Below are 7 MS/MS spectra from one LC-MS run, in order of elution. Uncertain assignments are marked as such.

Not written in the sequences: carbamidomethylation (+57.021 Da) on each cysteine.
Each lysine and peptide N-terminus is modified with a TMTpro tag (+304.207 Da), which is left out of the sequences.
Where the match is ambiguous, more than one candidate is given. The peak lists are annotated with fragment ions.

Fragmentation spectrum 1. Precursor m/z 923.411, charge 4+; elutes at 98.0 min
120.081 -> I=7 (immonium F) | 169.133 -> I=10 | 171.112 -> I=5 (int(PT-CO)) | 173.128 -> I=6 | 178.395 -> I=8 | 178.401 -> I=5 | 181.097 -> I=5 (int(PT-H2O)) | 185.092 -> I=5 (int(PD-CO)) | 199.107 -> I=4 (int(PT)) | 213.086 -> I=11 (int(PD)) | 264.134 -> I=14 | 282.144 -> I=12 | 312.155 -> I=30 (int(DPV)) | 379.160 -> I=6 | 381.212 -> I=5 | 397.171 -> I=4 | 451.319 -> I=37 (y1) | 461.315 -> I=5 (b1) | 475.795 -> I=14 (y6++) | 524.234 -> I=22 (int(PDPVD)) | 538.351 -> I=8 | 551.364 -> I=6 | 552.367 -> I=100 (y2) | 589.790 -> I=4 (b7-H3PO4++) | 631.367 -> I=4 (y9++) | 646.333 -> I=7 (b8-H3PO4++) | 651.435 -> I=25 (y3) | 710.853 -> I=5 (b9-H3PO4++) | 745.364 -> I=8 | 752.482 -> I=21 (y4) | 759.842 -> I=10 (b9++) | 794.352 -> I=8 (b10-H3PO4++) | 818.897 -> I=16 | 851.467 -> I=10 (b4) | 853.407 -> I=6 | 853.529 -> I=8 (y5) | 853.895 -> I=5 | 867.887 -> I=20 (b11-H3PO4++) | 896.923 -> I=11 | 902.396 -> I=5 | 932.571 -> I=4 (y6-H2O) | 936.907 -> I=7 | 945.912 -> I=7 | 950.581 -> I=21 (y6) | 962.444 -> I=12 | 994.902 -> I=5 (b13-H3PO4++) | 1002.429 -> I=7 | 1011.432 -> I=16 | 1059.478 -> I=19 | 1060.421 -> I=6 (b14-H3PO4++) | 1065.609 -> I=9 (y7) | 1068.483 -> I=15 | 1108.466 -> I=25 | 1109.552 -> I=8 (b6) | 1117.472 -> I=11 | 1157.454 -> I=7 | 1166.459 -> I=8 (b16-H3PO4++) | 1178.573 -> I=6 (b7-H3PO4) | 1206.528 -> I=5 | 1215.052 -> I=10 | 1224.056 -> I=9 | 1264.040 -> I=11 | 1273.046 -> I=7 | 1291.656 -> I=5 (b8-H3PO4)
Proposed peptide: RQFDEES[Phospho]LES[Phospho]FSS[Phospho]MPDPVDPTTVTK [55%] / RQFDEES[Phospho]LES[Phospho]FS[Phospho]SMPDPVDPTTVTK [45%]
Too few site-determining ions to place the modification firmly.

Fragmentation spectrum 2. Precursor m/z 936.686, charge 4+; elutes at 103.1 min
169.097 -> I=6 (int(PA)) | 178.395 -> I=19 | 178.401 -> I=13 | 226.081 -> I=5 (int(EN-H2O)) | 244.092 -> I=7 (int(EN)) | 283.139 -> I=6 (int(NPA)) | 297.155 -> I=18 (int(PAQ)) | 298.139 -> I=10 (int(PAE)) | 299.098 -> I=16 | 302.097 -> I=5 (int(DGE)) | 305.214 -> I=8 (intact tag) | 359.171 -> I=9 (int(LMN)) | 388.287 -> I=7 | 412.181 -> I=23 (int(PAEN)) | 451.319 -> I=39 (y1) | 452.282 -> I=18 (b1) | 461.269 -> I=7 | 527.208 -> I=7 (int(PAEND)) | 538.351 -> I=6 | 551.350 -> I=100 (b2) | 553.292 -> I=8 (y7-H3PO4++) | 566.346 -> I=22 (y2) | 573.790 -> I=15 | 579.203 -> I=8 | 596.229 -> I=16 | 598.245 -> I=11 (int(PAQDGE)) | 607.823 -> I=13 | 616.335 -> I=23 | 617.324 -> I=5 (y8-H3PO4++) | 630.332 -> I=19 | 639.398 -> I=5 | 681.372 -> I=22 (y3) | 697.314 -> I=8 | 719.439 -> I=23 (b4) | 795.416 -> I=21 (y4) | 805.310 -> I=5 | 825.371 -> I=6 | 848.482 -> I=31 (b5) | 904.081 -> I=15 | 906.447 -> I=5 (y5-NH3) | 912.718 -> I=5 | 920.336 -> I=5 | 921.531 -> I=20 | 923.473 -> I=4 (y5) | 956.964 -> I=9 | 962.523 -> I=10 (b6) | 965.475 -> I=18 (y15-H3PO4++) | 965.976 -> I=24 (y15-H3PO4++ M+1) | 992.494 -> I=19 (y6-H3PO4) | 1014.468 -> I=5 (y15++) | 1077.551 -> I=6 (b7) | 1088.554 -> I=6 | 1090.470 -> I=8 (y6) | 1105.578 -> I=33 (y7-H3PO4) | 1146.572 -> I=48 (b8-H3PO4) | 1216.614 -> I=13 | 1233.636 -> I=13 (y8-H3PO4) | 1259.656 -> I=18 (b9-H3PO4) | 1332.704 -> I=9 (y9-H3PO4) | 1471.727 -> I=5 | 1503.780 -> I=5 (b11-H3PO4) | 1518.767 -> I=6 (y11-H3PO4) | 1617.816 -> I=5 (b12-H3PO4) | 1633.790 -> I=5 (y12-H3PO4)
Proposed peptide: FVPAENDS[Phospho]ILMNPAQDGEVQLS[Phospho]QNDDK selected as M+1 [98%]

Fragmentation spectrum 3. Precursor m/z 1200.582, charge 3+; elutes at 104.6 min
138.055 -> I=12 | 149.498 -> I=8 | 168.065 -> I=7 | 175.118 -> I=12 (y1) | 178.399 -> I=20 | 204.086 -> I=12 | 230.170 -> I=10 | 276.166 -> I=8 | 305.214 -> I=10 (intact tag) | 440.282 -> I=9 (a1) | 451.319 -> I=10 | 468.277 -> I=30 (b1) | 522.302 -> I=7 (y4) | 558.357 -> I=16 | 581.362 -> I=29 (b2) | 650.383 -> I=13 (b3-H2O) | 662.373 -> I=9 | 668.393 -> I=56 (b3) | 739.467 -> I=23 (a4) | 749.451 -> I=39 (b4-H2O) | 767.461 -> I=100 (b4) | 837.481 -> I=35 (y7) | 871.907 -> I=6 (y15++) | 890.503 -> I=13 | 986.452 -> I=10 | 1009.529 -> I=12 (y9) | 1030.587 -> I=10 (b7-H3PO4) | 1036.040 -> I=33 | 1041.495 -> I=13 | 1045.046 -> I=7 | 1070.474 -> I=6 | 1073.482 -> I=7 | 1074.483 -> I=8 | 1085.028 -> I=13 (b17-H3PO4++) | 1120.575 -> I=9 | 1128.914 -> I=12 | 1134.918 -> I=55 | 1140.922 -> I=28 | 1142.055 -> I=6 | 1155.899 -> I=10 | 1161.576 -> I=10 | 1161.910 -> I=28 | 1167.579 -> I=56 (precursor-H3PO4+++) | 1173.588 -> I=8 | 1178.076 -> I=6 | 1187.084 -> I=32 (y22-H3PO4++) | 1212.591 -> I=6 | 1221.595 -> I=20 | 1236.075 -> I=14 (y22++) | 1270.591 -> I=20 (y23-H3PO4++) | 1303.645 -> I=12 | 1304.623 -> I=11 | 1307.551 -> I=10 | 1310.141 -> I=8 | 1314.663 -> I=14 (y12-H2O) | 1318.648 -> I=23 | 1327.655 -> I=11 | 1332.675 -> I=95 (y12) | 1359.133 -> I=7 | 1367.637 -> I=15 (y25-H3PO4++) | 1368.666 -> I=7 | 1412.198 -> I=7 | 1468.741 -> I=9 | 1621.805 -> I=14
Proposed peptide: YLSVPPS[Phospho]PNISTSESRS[Phospho]PPEGDTTLFLSR selected as M+1 [85%] / other [15%]

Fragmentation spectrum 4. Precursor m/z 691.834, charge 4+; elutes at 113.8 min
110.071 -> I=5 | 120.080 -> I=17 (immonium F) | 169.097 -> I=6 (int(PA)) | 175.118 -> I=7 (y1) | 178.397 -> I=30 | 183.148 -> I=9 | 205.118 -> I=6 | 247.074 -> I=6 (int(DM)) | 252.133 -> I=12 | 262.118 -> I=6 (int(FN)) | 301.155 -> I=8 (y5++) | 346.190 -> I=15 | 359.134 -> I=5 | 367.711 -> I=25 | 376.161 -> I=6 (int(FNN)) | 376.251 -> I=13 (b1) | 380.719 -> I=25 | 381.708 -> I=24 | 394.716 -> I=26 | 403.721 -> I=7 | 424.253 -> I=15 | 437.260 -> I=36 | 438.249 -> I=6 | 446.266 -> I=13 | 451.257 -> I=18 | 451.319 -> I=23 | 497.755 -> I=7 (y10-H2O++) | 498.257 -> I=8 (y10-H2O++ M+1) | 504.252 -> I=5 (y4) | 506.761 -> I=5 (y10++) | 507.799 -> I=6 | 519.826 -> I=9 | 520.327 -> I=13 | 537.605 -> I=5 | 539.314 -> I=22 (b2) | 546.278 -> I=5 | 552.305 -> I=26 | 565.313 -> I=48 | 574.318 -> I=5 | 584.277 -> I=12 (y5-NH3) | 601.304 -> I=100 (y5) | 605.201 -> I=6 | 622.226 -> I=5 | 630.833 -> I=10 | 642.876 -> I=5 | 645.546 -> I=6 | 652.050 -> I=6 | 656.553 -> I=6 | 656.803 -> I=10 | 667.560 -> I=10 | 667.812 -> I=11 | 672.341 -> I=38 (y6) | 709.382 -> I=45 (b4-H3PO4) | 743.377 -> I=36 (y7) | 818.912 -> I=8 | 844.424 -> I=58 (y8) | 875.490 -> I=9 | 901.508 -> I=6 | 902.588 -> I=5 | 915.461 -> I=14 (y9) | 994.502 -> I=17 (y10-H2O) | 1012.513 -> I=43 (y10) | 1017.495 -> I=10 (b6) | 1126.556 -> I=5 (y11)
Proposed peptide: AYTS[Phospho]PLIDMFNNPATAAPNSQR selected as M+1 [70%] / AYT[Phospho]SPLIDMFNNPATAAPNSQR selected as M+1 [25%]
Too few site-determining ions to place the modification firmly.

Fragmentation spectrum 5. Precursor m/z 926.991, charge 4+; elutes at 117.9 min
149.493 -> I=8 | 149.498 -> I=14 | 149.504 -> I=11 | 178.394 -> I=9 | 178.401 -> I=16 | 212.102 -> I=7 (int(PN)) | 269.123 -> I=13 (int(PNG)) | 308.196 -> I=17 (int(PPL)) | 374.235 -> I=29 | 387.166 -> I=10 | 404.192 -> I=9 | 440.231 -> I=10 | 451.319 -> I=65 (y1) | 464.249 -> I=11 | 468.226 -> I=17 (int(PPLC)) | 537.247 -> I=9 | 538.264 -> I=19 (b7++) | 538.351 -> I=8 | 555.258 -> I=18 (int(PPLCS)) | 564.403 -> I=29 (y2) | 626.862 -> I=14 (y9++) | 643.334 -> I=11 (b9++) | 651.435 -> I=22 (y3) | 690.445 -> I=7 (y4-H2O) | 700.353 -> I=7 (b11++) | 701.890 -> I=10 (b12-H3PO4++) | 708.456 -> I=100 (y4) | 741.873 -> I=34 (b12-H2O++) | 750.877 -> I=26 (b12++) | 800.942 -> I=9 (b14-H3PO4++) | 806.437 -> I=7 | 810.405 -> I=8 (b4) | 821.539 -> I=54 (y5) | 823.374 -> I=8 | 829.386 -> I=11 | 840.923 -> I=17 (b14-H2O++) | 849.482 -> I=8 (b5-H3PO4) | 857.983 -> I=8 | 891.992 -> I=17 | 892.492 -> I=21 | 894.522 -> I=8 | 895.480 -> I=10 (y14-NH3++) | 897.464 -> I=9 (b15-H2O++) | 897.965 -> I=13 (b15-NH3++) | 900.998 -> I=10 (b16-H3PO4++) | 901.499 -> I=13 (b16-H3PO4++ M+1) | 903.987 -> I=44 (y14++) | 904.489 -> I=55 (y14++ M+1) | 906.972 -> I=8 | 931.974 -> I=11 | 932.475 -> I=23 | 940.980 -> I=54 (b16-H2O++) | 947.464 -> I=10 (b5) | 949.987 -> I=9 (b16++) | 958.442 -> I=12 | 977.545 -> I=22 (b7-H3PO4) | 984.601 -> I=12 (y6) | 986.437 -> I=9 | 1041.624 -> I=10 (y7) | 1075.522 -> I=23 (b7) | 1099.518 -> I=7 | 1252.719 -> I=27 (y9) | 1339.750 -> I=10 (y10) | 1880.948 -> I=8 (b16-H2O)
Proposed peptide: S[Phospho]PQLHGAPLGGTPTLSPPLCSPNGYLGSLK [99%]

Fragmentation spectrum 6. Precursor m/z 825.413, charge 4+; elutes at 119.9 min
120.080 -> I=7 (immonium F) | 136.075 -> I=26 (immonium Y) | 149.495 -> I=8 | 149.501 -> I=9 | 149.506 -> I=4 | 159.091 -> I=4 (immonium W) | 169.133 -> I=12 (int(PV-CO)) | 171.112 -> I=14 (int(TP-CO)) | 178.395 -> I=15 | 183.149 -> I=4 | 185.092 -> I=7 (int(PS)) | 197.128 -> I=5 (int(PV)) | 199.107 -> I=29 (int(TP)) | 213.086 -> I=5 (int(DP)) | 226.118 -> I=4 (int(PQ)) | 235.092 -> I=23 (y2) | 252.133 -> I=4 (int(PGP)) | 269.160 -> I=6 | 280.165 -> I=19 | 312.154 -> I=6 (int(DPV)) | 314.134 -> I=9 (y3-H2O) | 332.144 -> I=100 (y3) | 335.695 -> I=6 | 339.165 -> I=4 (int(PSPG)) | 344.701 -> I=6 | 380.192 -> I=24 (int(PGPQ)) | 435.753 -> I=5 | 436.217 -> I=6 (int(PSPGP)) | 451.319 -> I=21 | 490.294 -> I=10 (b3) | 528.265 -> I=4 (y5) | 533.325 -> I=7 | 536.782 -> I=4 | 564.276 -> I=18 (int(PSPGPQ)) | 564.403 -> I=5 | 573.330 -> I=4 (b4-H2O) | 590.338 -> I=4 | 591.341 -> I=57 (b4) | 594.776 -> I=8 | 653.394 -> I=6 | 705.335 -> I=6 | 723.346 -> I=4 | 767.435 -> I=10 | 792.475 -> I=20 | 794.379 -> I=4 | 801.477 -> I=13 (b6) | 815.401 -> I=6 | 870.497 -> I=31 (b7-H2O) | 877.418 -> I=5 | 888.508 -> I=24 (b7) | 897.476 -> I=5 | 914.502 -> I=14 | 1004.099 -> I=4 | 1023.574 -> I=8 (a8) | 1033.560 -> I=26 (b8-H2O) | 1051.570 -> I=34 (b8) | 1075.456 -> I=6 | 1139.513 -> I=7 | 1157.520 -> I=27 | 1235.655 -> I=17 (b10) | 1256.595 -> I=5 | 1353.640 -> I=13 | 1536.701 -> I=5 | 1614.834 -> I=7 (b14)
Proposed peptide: GGATPLSYPSPGPQPPGPSWTATFDPVPTD [90%]

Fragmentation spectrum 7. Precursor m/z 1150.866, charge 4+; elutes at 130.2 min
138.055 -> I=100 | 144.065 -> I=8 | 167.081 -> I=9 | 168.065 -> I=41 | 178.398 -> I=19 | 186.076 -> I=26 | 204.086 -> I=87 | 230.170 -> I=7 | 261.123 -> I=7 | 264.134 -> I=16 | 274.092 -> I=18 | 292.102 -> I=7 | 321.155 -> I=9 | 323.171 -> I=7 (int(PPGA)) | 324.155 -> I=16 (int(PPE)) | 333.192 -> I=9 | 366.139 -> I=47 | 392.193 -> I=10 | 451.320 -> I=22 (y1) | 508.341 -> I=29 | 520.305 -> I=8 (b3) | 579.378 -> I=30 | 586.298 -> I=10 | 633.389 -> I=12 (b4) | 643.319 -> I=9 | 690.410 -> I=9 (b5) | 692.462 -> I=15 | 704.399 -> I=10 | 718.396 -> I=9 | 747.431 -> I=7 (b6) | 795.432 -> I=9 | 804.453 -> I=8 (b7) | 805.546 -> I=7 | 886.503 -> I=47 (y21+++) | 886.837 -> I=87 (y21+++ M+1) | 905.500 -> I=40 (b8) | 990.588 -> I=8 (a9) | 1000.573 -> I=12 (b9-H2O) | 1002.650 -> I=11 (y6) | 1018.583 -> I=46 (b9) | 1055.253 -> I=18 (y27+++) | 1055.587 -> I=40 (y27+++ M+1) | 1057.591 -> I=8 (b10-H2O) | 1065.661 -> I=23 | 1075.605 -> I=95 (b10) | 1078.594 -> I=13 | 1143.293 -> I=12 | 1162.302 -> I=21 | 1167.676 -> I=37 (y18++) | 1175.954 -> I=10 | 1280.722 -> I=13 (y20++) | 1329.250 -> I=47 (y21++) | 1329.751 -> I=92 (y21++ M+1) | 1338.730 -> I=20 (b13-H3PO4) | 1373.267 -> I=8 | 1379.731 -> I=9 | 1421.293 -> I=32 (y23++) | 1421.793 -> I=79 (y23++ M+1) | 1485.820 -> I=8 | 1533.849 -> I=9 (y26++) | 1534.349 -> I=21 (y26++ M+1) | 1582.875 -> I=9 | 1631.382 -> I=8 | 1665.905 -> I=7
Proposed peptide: GGTLGGGTLGPPS[Phospho]PPGAPSPPEPGGEIELVFRPHPLLVEK selected as M+1 [90%]

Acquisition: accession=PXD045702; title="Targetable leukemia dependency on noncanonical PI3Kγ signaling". Species: Homo sapiens. Urea lysis, reduction/alkylation, LysC/trypsin digestion, TMTpro-18plex labelling, Fe-NTA phosphopeptide enrichment (mini-phos), StageTip desalting; nanoLC on Accucore C18 column, Orbitrap Fusion Lumos with FAIMSpro, high-resolution MS2. The sample: extract: phosphopeptide enrichment (Fe-NTA). The protease here was trypsin. Mass spectrometer: Orbitrap Fusion Lumos. Fragmentation method: HCD.